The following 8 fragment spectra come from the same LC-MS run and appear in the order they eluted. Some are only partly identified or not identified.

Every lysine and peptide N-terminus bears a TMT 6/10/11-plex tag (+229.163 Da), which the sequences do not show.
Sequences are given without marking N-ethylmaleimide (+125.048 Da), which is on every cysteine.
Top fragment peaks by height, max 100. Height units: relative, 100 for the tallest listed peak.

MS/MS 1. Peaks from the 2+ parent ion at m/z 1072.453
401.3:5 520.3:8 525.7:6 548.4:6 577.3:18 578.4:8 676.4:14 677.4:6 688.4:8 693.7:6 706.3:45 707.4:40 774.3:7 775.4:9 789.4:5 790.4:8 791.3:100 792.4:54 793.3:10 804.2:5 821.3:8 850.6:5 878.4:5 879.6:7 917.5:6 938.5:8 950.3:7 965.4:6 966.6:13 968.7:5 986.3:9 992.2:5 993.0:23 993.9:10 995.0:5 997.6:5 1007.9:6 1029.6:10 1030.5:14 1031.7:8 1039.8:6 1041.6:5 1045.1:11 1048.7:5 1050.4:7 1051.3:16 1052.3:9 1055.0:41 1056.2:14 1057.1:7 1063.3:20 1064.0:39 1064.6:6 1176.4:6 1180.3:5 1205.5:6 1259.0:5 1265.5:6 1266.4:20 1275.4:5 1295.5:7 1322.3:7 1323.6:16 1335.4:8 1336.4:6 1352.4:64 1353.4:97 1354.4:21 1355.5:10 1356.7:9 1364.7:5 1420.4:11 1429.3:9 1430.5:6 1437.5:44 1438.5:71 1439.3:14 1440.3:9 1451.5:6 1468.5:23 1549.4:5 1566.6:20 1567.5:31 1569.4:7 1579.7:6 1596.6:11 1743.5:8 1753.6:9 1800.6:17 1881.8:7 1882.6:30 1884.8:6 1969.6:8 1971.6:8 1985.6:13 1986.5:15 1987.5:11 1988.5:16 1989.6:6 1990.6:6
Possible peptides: {"NGFQ(deam)DSSCEDEWESR": "low", "NGFQDSSCEDEWESR isolated at M+1": "very low"}
Either deamidation, or the instrument picked a heavier isotope.
Identified fragments, taking the likeliest candidate: 577.3 y4; 706.3 y5; 821.3 y6; 950.3 y7; 1265.5 y9; 1352.4 y10; 1596.6 y12; 1800.6 y14; 401.3 b2; 1323.6 b9; 1438.5 b10; 1567.5 b11; 1753.6 b12; 1882.6 b13; 1969.6 b14; 688.4 y5-H2O; 804.2 y6-NH3; 1335.4 y10-NH3; 774.3 b5-H2O; 775.4 b5-NH3; 1176.4 b8-H2O; 1420.4 b10-H2O; 520.3 a3; 1295.5 a9; 1063.3 precursor-H2O++; 578.4 y4 13C; 1336.4 y10-NH3 13C

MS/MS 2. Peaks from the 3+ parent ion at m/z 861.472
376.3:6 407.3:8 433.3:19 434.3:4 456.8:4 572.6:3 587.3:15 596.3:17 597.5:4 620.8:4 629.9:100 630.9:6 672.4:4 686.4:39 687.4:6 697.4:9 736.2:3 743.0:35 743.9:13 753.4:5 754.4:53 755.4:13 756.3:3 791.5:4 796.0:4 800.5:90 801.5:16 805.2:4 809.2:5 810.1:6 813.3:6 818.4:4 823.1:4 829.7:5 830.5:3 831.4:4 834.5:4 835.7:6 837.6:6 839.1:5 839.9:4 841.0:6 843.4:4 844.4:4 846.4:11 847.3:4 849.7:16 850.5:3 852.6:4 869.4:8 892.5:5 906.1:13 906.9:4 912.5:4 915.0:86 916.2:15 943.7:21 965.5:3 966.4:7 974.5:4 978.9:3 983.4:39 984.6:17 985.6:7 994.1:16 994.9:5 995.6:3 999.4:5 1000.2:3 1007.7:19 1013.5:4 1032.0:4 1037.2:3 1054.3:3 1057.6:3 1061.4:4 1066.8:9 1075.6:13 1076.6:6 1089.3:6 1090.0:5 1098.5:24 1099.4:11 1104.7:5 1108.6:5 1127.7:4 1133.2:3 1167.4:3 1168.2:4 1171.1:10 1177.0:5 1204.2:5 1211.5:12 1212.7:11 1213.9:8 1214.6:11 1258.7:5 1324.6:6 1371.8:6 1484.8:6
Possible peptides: {"KPEVSGSDILDNN(deam)GTYGK": "very high"}
Elemental formula: C104[13C]12H187N24[15N]3O38 | Monoisotopic mass: 2581.3844 Da | Explained intensity: 64%
Identified fragments: 376.3 y1; 433.3 y2; 596.3 y3; 697.4 y4; 754.4 y5; 869.4 y6; 983.4 y7; 1098.5 y8; 1211.5 y9; 1324.6 y10; 587.3 b1; 912.5 b4; 1258.7 b8; 629.9 b8++; 1371.8 b9; 686.4 b9++; 1484.8 b10; 743.0 b10++; 800.5 b11++; 915.0 b13++; 943.7 b14++; 994.1 b15++; 1075.6 b16++; 966.4 y7-NH3; 906.1 b13-H2O++; 1066.8 b16-H2O++; 434.3 y2 13C; 597.5 y3 13C; 755.4 y5 13C; 1099.4 y8 13C; 1212.7 y9 13C

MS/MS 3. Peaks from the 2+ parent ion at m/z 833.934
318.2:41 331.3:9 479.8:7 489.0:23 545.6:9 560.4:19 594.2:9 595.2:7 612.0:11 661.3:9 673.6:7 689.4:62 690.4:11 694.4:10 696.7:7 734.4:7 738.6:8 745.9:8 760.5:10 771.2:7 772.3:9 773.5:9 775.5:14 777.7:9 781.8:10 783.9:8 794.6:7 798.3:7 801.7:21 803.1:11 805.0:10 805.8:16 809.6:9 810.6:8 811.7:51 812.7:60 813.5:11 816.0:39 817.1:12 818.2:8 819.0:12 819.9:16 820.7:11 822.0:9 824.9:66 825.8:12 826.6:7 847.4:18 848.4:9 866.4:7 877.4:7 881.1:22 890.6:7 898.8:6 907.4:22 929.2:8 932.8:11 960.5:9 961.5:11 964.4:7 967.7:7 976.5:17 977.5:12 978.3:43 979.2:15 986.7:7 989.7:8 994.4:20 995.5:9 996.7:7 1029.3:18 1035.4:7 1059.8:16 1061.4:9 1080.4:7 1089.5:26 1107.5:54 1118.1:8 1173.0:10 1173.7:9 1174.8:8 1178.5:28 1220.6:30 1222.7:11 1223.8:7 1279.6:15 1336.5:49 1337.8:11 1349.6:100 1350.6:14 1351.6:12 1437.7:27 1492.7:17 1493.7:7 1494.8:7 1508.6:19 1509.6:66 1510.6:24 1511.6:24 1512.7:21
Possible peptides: {"TGTAEMSSILEE(me)R": "high", "TGTAEMSSILE(me)ER": "very low"}
The site of the modification is ambiguous.
Elemental formula: C66[13C]4H120N17[15N]O26S | Monoisotopic mass: 1665.8446 Da | Explained intensity: 44%
Identified fragments, taking the likeliest candidate: 318.2 y2; 760.5 y6; 847.4 y7; 978.3 y8; 1107.5 y9; 1178.5 y10; 1279.6 y11; 1336.5 y12; 331.3 b1; 689.4 b5; 907.4 b7; 994.4 b8; 1220.6 b10; 1349.6 b11; 1492.7 b12; 960.5 y8-H2O; 976.5 b8-H2O; 661.3 a5; 560.4 y4 or b4; 1089.5 b9-H2O or y9-H2O; 824.9 precursor-H2O++; 690.4 b5 13C; 848.4 y7 13C; 977.5 b8-H2O 13C; 979.2 y8 13C; 995.5 b8 13C; 1350.6 b11 13C; 1493.7 b12 13C

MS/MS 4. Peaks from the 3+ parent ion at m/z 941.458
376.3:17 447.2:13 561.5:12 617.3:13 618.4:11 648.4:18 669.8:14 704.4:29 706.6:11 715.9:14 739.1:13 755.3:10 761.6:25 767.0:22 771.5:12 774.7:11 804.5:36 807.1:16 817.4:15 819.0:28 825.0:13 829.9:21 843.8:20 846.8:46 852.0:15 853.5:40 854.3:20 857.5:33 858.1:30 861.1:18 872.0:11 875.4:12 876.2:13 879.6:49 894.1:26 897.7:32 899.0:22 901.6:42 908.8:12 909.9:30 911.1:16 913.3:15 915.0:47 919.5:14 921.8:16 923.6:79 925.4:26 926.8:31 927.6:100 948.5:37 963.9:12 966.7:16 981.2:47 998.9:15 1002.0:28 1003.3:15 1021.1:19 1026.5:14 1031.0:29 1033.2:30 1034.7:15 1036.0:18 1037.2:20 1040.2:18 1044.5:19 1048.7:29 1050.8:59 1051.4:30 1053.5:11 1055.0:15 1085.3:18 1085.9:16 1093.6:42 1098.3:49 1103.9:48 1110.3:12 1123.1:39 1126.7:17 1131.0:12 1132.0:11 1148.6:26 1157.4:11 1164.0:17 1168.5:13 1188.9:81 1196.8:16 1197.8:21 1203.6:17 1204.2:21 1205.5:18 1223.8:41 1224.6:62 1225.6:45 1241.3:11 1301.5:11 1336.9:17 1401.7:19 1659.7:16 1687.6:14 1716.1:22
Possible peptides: {"SEDSIGPEAGCEEEGSSVSGLAK isolated at M+1": "high"}
Elemental formula: C111[13C]8H191N27[15N]2O47S | Monoisotopic mass: 2820.3377 Da | Explained intensity: 18%
Identified fragments: 376.3 y1; 447.2 y2; 617.3 y4; 704.4 y5; 1034.7 y9; 1031.0 y18++; 1131.0 y20++; 1188.9 y21++; 561.5 b3; 648.4 b4; 761.6 b5; 1044.5 b8; 829.9 b13++; 966.7 b16++; 1223.8 b22++; 1026.5 b8-H2O; 1050.8 b18-H2O++

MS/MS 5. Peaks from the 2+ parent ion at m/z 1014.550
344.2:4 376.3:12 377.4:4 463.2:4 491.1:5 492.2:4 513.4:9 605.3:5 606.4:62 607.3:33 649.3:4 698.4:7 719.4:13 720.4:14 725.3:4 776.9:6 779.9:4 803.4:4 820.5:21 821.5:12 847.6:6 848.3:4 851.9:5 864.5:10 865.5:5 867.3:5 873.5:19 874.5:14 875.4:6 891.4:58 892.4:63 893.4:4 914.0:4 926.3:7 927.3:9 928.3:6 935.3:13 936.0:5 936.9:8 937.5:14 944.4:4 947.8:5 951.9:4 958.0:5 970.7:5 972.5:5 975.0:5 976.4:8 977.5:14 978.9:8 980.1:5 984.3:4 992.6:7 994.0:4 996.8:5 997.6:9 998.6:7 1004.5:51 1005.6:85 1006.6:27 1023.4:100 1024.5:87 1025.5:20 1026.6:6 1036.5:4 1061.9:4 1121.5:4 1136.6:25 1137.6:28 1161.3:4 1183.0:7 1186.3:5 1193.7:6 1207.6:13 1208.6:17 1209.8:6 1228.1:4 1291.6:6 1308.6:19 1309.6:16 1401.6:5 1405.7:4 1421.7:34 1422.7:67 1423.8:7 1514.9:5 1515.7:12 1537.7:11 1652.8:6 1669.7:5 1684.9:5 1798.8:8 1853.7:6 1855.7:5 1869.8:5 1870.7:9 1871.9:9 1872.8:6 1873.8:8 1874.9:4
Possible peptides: {"NFDLTAIPCANHK isolated at M+1": "very high"}
Elemental formula: C85[13C]8H145N21[15N]2O25S | Monoisotopic mass: 2026.0712 Da | Explained intensity: 40%
Identified fragments: 376.3 y1; 513.4 y2; 698.4 y4; 926.3 y5; 1023.4 y6; 1136.6 y7; 1207.6 y8; 1308.6 y9; 1421.7 y10; 344.2 b1; 491.1 b2; 606.4 b3; 719.4 b4; 820.5 b5; 891.4 b6; 1004.5 b7; 1291.6 y9-NH3; 803.4 b5-NH3; 873.5 b6-H2O; 463.2 a2; 377.4 y1 13C; 607.3 b3 13C; 821.5 b5 13C; 874.5 b6-H2O 13C; 1309.6 y9 13C

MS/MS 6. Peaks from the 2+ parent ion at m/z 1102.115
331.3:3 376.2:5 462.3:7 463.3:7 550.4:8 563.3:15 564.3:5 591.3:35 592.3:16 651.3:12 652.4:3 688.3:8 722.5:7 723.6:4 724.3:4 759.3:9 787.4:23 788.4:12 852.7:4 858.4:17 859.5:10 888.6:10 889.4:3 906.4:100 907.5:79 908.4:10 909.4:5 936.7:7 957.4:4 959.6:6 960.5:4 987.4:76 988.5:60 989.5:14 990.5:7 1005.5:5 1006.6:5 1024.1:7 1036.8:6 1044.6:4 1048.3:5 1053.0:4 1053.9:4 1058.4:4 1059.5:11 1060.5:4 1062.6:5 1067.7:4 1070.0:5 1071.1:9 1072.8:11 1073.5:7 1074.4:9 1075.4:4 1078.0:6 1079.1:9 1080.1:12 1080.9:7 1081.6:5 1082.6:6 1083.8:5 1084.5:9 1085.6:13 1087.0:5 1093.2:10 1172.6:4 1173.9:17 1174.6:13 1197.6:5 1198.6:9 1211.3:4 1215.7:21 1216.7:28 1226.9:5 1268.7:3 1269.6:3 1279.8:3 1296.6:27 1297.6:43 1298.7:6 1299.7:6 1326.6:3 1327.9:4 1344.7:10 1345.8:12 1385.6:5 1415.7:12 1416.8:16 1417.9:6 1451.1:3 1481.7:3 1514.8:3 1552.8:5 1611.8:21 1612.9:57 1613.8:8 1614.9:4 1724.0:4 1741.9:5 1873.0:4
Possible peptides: {"TMEPVAELPVPSATSSK isolated at M+1": "very high"}
Elemental formula: C91[13C]8H166N20[15N]2O31S | Monoisotopic mass: 2201.2019 Da | Explained intensity: 49%
Identified fragments: 376.2 y1; 550.4 y3; 651.3 y4; 722.5 y5; 906.4 y7; 1005.5 y8; 1215.7 y10; 1344.7 y11; 1415.7 y12; 1514.8 y13; 1611.8 y14; 331.3 b1; 462.3 b2; 591.3 b3; 688.3 b4; 787.4 b5; 858.4 b6; 987.4 b7; 1296.6 b10; 1084.5 y9-H2O; 1085.6 y9-NH3; 1198.6 y10-NH3; 1326.6 y11-H2O; 1724.0 y15-NH3; 1082.6 b8-H2O; 563.3 a3; 759.3 a5; 959.6 a7; 1268.7 a10; 592.3 b3 13C; 652.4 y4 13C; 723.6 y5 13C; 788.4 b5 13C; 859.5 b6 13C; 988.5 b7 13C

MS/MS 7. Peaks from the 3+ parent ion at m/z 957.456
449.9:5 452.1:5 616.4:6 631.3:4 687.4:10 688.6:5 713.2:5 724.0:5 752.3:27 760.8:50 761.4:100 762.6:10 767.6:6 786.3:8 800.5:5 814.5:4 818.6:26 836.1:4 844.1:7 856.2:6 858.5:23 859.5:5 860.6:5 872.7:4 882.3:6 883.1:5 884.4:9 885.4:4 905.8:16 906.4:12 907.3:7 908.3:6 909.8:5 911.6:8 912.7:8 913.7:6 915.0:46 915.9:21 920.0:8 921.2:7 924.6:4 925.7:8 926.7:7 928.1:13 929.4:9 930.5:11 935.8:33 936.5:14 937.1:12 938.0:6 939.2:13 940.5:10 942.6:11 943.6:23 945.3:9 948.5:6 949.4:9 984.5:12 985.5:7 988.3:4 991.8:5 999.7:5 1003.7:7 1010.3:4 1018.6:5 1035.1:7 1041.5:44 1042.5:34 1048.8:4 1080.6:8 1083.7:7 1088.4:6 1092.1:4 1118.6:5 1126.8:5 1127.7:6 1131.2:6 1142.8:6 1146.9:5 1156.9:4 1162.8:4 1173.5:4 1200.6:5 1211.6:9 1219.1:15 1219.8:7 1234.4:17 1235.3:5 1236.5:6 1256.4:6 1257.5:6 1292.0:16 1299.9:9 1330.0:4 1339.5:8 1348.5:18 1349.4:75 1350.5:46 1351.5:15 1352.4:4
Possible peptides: {"TAGEDCSSEDPPDGLGPSLAEQALR isolated at M+1": "high"}
Elemental formula: C116[13C]4H190N31[15N]O47S | Monoisotopic mass: 2868.3286 Da | Explained intensity: 40%
Identified fragments: 616.4 y5; 687.4 y6; 984.5 y9; 1041.5 y10; 1211.6 y12; 760.8 y15++; 818.6 y16++; 1349.4 b10; 858.5 b14++; 915.0 b15++; 943.6 b16++; 1292.0 b23++; 1348.5 b24++; 905.8 b15-H2O++; 1234.4 b9 or y23++; 985.5 y9 13C; 1042.5 y10 13C; 1350.5 b10 13C

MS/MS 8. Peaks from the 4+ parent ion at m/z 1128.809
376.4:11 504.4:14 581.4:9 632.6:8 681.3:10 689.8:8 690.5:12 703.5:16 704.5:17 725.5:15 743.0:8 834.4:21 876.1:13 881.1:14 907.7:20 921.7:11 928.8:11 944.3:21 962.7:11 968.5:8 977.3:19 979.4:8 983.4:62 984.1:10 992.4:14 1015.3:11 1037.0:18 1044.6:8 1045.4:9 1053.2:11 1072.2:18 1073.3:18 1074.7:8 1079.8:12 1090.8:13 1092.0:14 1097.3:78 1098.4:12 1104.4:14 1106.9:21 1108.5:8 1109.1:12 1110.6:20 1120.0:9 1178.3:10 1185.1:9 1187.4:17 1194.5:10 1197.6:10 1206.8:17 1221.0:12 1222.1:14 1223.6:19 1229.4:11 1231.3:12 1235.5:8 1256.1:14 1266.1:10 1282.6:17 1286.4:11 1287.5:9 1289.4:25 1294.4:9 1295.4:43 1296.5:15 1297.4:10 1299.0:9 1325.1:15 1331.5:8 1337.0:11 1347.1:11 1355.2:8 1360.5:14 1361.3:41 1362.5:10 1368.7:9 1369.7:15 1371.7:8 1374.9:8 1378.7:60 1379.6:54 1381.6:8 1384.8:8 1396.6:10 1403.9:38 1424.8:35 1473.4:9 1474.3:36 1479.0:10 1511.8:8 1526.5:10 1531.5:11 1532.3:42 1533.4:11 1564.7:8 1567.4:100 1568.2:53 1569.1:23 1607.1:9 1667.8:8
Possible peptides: {"VDTGVILEEGELKDDGEDSEMQVDAPSDSSAMAQQK isolated at M+1": "very high"}
Elemental formula: C179[13C]12H311N44[15N]3O73S2 | Monoisotopic mass: 4510.1823 Da | Explained intensity: 29%
Identified fragments: 376.4 y1; 504.4 y2; 703.5 y4; 834.4 y5; 992.4 y7; 1194.5 y9; 1378.7 y11; 689.8 y11++; 725.5 y12++; 1564.7 y13; 1090.8 y26+++; 1371.7 b11; 921.7 b13++; 979.4 b14++; 1187.4 b18++; 1295.4 b20++; 1424.8 b22++; 1474.3 b23++; 1567.4 b25++; 1379.6 y11 13C

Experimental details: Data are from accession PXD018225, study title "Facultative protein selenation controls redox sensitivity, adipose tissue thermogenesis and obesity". Biological source: Mus musculus. The digesting enzyme was trypsin. Instrument: LTQ Orbitrap Velos; fragmentation: CID. Fragment masses are of low resolution, good to about 0.5 m/z.